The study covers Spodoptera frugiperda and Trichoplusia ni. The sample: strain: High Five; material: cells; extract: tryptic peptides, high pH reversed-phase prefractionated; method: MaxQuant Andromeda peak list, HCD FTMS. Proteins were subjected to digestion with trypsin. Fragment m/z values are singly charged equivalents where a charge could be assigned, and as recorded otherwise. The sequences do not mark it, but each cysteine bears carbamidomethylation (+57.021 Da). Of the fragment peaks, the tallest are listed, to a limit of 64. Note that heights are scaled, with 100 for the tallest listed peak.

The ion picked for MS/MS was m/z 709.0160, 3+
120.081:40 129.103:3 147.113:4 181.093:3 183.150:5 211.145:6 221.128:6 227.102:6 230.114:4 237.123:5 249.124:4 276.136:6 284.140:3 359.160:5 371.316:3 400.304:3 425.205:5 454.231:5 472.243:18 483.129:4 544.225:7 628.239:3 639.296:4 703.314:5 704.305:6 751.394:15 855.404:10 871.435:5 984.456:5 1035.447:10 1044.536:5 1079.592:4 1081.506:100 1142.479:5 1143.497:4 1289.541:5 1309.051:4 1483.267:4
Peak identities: {"120.081": "F immonium", "129.103": "y_1-H2O", "147.113": "y_1", "183.150": "int(LP-CO)", "211.145": "int(LP)", "221.128": "int(TF-CO)", "227.102": "int(PE)", "230.114": "b_2", "249.124": "int(TF)", "276.136": "int(FQ)", "359.160": "b_3", "425.205": "y_3", "454.231": "b_4-H2O", "472.243": "b_4", "544.225": "int(PETTD)", "751.394": "b_7-H2O", "855.404": "y_7", "984.456": "y_8", "1044.536": "b_9", "1081.506": "y_9"}
Suggested sequence: QTELPVTFQPETTDIYDK
Match confidence: 0.90
Calculated mass: 2124.0263 Da
Backbone bonds with an ion: 8 of 17
From protein: Ras GTPase-activating-like protein IQGAP1 (LOC113496366, A0A7E5VSN3)
Position in protein: 121-138
Organism: Trichoplusia ni
Neutral mass: 2124.026 Da
Order not shown by the fragments: Q1-T2, P5-Q9, T12-I15, Y16-D17